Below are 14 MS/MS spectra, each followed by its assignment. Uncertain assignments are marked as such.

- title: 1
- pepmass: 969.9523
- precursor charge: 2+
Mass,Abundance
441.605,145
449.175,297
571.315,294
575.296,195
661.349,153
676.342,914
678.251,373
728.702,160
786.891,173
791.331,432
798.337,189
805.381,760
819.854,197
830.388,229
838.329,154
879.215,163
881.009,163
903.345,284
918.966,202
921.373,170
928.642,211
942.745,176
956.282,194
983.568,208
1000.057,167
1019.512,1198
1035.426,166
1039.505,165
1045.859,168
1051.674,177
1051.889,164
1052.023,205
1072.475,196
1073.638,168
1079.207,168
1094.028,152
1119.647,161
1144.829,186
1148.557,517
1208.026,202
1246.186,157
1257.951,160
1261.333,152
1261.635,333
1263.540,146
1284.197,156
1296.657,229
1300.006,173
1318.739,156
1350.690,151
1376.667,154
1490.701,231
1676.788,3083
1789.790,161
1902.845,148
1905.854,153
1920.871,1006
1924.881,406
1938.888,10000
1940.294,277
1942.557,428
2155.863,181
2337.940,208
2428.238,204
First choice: DFWDNLEK[hydroxyisobutyryl]ETDWVR
Confidence in the match: 90%
Alternative assignments: none close
Matched peaks:
ion	m/z
b3	449.18
y4	575.30
y5	676.34
b5	678.25
b6	791.33
y6	805.38
y12-NH3 2+	830.39
b7-NH3	903.35
y7	1019.51
y8	1148.56
y9	1261.64
b9	1263.54
y11	1490.70
y12	1676.79
precursor	1938.89

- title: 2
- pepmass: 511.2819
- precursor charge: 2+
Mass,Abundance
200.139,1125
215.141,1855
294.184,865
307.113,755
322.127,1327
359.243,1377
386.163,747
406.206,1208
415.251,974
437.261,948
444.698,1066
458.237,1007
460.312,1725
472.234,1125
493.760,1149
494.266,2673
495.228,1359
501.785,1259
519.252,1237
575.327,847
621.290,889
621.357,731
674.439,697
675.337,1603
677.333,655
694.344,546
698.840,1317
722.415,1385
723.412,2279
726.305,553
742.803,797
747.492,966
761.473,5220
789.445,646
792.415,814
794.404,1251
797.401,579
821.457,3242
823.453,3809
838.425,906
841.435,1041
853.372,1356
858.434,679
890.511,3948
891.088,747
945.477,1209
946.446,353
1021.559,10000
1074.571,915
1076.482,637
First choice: MESK[hydroxyisobutyryl]IISK
Confidence in the match: 90%
Alternative assignments: none close
Matched peaks:
ion	m/z
y4	460.31
y5	674.44
b5	675.34
y6	761.47
b7-NH3	858.43
y7	890.51
precursor	1021.56

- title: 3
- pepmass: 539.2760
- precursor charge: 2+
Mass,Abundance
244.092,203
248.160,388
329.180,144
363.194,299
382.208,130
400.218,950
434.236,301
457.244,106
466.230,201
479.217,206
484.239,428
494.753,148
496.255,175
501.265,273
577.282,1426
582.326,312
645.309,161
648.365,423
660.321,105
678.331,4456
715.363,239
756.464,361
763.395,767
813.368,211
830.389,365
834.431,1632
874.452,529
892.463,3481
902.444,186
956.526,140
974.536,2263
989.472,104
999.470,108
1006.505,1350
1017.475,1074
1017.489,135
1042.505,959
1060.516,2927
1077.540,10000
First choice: ANK[hydroxyisobutyryl]TVDDTK
Confidence in the match: 90%
Alternative assignments: none close
Matched peaks:
ion	m/z
y2	248.16
internal NK[hydroxyisobutyryl]	329.18
b3-H2O	382.21
b3	400.22
b4-NH3	484.24
y8-H2O 2+	494.75
b4	501.27
y5	577.28
b5-H2O	582.33
y6-H2O	660.32
y6	678.33
b6	715.36
b7-NH3	813.37
b7	830.39
y7-H2O	874.45
y7	892.46
y8-NH3	989.47
y8	1006.51
precursor	1077.54

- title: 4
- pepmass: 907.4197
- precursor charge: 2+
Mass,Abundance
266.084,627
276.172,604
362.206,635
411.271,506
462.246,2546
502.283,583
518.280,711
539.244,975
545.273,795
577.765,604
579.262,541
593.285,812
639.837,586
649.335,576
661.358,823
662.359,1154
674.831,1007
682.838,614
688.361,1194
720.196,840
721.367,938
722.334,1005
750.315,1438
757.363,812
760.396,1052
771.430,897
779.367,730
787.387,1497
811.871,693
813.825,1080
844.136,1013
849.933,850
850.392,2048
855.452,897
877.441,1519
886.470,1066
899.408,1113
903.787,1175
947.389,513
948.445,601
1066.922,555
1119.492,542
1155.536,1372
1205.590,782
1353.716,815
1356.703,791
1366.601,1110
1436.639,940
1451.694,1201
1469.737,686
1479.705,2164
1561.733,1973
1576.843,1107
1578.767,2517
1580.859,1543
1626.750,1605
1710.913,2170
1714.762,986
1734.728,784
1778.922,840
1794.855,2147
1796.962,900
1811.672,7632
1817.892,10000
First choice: VQDFMEK[hydroxyisobutyryl]QEMWTR
Confidence in the match: 40%
Alternative assignments: none close
Matched peaks:
ion	m/z
y2	276.17
y3	462.25
y4	593.29
y5	722.33
b6	750.32
y6	850.39
y12	1714.76

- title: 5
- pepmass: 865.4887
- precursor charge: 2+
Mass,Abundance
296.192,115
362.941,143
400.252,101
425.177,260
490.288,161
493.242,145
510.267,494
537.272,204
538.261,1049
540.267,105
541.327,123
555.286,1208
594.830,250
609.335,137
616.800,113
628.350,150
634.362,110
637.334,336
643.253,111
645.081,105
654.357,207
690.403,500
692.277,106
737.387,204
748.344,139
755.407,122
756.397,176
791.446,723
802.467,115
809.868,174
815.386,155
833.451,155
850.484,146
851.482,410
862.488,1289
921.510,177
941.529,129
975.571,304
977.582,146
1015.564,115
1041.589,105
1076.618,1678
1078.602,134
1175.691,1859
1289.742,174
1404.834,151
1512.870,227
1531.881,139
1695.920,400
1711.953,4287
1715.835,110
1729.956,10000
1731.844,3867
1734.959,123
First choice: QAQNIVTLATSIK[hydroxyisobutyryl]EK
Confidence in the match: 85%
Alternative assignments: none close
Matched peaks:
ion	m/z
b4-NH3	425.18
y3	490.29
b5-H2O	537.27
b5-NH3	538.26
b5	555.29
b6-NH3	637.33
b6	654.36
y5	690.40
b7-H2O	737.39
b7	755.41
y6	791.45
b8-H2O	850.48
y7	862.49
b9-H2O	921.51
y8	975.57
y9	1076.62
y10	1175.69
y13-H2O	1512.87

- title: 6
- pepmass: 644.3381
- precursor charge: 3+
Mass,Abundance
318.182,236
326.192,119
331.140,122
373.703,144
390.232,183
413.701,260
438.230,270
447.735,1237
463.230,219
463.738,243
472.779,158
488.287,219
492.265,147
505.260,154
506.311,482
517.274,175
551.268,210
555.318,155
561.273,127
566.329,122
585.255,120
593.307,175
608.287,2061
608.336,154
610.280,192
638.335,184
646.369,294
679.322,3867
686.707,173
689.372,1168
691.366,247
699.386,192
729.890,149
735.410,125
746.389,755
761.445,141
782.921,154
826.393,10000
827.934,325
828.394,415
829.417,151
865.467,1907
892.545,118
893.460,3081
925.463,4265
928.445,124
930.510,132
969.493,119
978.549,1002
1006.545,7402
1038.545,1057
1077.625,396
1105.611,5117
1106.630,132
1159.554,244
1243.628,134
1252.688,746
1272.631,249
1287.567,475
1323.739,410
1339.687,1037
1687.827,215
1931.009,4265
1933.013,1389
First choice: HLHSK[hydroxyisobutyryl]GFLVFAGC[Carbamidomethyl]LMK
Confidence in the match: 65%
Alternative assignments: none close
Matched peaks:
ion	m/z
internal GFL	318.18
internal GC[Carbamidomethyl]L	331.14
b6 2+	373.70
y7 2+	413.70
b7-H2O 2+	438.23
y8 2+	463.23
y4	551.27
y10 2+	593.31
y5	608.29
precursor-H2O 3+	638.34
y6	679.32
b5	689.37
b6	746.39
y7	826.39
a7	865.47
b7	893.46
y8	925.46
a8	978.55
b8	1006.55
y9	1038.55
a9	1077.63
b9	1105.61
b10	1252.69
b11	1323.74
precursor	1931.01

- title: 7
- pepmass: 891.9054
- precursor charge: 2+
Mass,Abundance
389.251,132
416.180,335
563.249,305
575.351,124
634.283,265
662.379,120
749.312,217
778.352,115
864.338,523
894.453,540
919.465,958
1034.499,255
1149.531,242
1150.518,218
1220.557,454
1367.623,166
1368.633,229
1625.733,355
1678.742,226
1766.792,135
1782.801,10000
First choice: SAAGEFADDPC[Carbamidomethyl]SSVK[hydroxyisobutyryl]R
Confidence in the match: 90%
Alternative assignments: none close
Matched peaks:
ion	m/z
y2	389.25
b5	416.18
b6	563.25
y4	575.35
b7	634.28
y5	662.38
b8	749.31
b9	864.34
y7	919.47
y8	1034.50
y9	1149.53
y10	1220.56
y11	1367.62
y11 M+1	1368.63
y15-NH3	1678.74
precursor	1782.80

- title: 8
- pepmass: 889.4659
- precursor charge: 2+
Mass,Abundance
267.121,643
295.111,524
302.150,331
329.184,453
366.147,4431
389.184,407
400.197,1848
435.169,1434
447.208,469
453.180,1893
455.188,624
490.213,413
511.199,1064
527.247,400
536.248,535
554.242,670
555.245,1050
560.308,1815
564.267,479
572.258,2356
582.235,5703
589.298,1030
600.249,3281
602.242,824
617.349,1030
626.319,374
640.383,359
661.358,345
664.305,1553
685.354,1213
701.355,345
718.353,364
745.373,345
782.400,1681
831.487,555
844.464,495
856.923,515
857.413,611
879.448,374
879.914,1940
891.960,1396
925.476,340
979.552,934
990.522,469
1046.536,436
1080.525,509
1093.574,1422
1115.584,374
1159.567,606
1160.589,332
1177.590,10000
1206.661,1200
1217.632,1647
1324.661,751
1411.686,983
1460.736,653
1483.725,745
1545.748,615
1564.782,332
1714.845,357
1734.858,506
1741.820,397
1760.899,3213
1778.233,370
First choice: LTNENLDFK[hydroxyisobutyryl]ELVEK
Confidence in the match: 35%
Alternative assignments: none close
Matched peaks:
ion	m/z
b3	329.18
b5-NH3	555.25
b5	572.26
y5	617.35
b6	685.35
y12 2+	782.40
y6	831.49
y8	1093.57
y9	1206.66

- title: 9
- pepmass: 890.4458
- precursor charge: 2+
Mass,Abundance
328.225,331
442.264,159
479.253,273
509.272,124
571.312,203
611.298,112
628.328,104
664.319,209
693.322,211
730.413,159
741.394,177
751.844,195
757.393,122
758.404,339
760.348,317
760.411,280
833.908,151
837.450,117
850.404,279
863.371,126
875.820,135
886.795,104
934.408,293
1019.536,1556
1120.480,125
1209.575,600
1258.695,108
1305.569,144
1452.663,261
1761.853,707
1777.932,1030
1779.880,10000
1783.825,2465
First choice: LK[hydroxyisobutyryl]NEGENEASLAQYK
Confidence in the match: 40%
Alternative assignments: none close
Matched peaks:
ion	m/z
b2	328.23
b3	442.26
y4	509.27
b4	571.31
b5-NH3	611.30
b5	628.33
y14 2+	833.91
y11	1209.58
y13	1452.66
precursor	1779.88

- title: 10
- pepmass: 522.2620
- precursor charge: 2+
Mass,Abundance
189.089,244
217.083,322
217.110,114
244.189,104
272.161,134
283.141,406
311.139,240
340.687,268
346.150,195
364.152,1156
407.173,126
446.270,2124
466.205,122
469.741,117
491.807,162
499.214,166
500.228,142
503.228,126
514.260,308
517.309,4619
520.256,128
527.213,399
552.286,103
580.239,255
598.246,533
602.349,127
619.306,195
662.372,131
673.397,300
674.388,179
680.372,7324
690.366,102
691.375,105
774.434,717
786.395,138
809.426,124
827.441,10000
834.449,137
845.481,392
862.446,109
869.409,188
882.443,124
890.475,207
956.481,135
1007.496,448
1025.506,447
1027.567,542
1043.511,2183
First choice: SEFYAGK[hydroxyisobutyryl]R
Confidence in the match: 90%
Alternative assignments: none close
Matched peaks:
ion	m/z
a2	189.09
b2	217.08
internal GK[hydroxyisobutyryl]	272.16
internal FY-CO	283.14
internal FY	311.14
y5 2+	340.69
b3	364.15
y3	446.27
y7-H2O 2+	469.74
y4	517.31
b4	527.21
b5-H2O	580.24
b5	598.25
y5	680.37
y6	827.44
b7	869.41
y7	956.48
precursor	1043.51

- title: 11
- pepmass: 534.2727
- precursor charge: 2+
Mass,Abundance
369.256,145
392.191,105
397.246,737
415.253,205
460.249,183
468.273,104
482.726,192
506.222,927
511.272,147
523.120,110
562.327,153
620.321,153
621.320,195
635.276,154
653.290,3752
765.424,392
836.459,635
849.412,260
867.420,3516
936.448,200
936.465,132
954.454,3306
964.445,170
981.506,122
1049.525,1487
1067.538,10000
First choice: LSK[hydroxyisobutyryl]FDSER
Confidence in the match: 90%
Alternative assignments: none close
Matched peaks:
ion	m/z
b3-H2O	397.25
b3	415.25
y4	506.22
b4	562.33
y5-H2O	635.28
y5	653.29
y6-H2O	849.41
y6	867.42
y7-H2O	936.45
y7	954.45
precursor	1067.54

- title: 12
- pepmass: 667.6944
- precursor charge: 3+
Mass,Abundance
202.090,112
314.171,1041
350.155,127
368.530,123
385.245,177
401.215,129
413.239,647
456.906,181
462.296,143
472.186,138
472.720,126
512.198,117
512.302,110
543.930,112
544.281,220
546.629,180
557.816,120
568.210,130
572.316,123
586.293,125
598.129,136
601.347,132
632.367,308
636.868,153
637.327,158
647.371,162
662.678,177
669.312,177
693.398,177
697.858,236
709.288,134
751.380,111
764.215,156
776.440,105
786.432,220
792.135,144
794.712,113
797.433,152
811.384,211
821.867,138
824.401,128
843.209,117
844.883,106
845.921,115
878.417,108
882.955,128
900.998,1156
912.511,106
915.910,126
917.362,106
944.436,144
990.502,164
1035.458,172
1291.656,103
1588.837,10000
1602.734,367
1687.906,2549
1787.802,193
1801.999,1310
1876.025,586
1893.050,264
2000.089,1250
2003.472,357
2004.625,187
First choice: AEIVPVTTTVLDDKGDK[Lactyl]K
Confidence in the match: 15%
Alternative assignments: AEIVPVTTTVLDDK[Lactyl]GDKK [15%]; AEIVPVTTTVLDDKGDKK[Lactyl] [10%]
Localization is not certain.
Matched peaks, taking the likeliest candidate:
ion	m/z
b3	314.17
a4	385.25
b4	413.24
y11-H2O 2+	637.33
y5	647.37
y16 2+	901.00
b9	912.51
y8	990.50
y11	1291.66
y14	1588.84
y15	1687.91

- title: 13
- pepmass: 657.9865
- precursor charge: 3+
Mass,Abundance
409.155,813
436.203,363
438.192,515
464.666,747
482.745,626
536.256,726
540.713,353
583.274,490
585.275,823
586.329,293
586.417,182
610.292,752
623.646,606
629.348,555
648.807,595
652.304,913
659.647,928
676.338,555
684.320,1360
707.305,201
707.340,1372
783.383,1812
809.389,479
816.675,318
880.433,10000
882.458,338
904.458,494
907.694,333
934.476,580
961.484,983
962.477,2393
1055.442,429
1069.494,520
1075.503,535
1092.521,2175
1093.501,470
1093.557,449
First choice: HYK[hydroxyisobutyryl]IFEGMPVTFTC[Carbamidomethyl]R
Confidence in the match: 85%
Alternative assignments: none close
Matched peaks:
ion	m/z
internal FTC[Carbamidomethyl]	409.16
y3	436.20
y4	583.27
precursor-NH3 3+	652.30
y5	684.32
y6	783.38
y7	880.43
b6	904.46
b7	961.48
b8-NH3	1075.50
b8	1092.52

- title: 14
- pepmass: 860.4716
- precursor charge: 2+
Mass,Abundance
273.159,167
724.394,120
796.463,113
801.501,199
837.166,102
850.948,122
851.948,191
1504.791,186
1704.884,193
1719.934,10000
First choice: SGKPAELLK[hydroxyisobutyryl]MFGIDK
Confidence in the match: 25%
Alternative assignments: SGKPAELLKMFGIDK[hydroxyisobutyryl] [15%]
Localization is not certain.
Matched peaks, taking the likeliest candidate:
ion	m/z
b3	273.16
y12 2+	724.39
b8	796.46
precursor-NH3 2+	851.95
precursor	1719.93

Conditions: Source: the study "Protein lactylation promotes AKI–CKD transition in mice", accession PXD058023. Sample origin: Mus musculus. Protein digestion was performed with trypsin. The instrument used was timsTOF Pro. Note that fragments of known charge are reported as if singly charged.